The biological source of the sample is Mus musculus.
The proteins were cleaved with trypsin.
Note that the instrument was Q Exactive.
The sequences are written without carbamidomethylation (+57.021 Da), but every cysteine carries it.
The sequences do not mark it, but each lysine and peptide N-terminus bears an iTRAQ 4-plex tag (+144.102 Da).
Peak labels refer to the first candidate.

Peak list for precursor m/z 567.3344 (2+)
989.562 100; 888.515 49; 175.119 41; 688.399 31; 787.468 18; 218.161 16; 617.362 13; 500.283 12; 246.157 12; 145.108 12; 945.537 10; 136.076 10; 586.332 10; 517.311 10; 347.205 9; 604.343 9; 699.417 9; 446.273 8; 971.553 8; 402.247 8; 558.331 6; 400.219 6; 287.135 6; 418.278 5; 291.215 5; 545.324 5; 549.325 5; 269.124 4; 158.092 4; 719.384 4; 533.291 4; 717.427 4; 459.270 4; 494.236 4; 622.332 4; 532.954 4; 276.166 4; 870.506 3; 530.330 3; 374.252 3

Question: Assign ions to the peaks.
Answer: 175.119 -> y(1); 530.330 -> y(4); 617.362 -> y(5); 688.399 -> y(6); 787.468 -> y(7); 888.515 -> y(8); 246.157 -> b(1); 347.205 -> b(2); 446.273 -> b(3); 517.311 -> b(4); 604.343 -> b(5); 717.427 -> b(6); 158.092 -> y(1)-NH3; 287.135 -> y(2)-NH3; 400.219 -> y(3)-NH3; 870.506 -> y(8)-H2O; 586.332 -> b(5)-H2O; 699.417 -> b(6)-H2O; 218.161 -> a(1); 418.278 -> a(3); 558.331 -> parent-H2O(2+); 145.108 -> tag ion

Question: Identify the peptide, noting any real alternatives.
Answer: TTVASLLER
ID confidence: firm